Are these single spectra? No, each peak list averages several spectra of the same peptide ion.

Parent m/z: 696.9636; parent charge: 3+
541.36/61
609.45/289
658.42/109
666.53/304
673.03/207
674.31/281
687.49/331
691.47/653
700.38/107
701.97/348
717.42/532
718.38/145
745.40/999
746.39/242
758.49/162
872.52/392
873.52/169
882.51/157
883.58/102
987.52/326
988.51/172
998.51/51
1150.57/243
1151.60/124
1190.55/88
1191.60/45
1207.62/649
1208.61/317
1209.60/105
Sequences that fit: {"RNEC[+57.0215]GGAHGYDNAFFSMR": "90%"}
Molecular formula: C87H125N29O28S2; Monoisotopic mass: 2087.8690 Da; Explained intensity: 84%; Bonds covered: 8 of 17; Order taken from the database: R1-G6, F14-R18
Peak annotations: 609.45 = b11^2 | 666.53 = b12^2 | 673.03 = y11^2 | 674.31 = b6 | 687.49 = y5 | 701.97 = b13^2 | 717.42 = a7 | 745.40 = b7 | 746.39 = b7 iso1 | 758.49 = y6 | 872.52 = y7 | 873.52 = y7 iso1 | 882.51 = b8 | 883.58 = b8 iso1 | 987.52 = y8 | 988.51 = y8 iso1 | 1150.57 = y9 | 1151.60 = y9 iso1 | 1190.55 = y10-17 | 1191.60 = y10-17 iso1 | 1207.62 = y10 | 1208.61 = y10 iso1

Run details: Organism: Zea mays. Fragmentation was done with HCD. Fragment m/z values are accurate only to about 0.5.